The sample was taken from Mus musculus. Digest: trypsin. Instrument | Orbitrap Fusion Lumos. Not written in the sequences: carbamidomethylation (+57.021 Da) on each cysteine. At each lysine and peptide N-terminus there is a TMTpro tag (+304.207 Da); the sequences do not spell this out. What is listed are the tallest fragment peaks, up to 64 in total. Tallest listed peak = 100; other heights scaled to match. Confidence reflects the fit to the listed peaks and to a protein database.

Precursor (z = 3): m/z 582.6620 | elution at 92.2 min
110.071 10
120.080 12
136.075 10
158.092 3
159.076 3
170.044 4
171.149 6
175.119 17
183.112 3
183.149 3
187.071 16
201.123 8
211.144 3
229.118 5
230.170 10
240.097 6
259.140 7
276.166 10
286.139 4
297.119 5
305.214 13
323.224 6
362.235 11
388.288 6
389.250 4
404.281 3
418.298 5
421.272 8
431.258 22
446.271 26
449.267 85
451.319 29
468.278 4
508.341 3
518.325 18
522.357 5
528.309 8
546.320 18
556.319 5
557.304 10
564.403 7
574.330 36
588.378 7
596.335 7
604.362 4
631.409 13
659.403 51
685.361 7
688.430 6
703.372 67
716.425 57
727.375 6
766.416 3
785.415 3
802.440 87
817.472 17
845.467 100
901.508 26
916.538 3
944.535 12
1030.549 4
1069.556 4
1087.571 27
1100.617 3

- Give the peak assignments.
  y_1-NH3+ = 158.092 | internal GE-CO = 159.076 | y_1+ = 175.119 | internal PL-CO = 183.149 | internal GE = 187.071 | internal EV-CO = 201.123 | internal PL = 211.144 | internal EV = 229.118 | y_2-NH3+ = 259.140 | y_2+ = 276.166 | internal GEV = 286.139 | tag ion = 305.214 | b_1+ = 362.235 | y_3+ = 389.250 | a_2+ = 421.272 | b_2-H2O+ = 431.258 | y_4+ = 446.271 | b_2+ = 449.267 | a_3+ = 518.325 | b_3-H2O+ = 528.309 | b_3+ = 546.320 | y_5-H2O+ = 556.319 | y_5-NH3+ = 557.304 | y_5+ = 574.330 | a_4+ = 631.409 | b_4+ = 659.403 | y_6-H2O+ = 685.361 | a_5+ = 688.430 | y_6+ = 703.372 | b_5+ = 716.425 | y_7-NH3+ = 785.415 | y_7+ = 802.440 | a_6+ = 817.472 | b_6+ = 845.467 | y_8+ = 901.508 | a_7+ = 916.538 | b_7+ = 944.535 | y_9+ = 1030.549 | y_10-H2O+ = 1069.556 | y_10+ = 1087.571

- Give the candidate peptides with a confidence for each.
  GSPLGEVVEQGLTR, probability 99%

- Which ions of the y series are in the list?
  y1, y2, y3, y4, y5, y6, y7, y8, y9 and y10.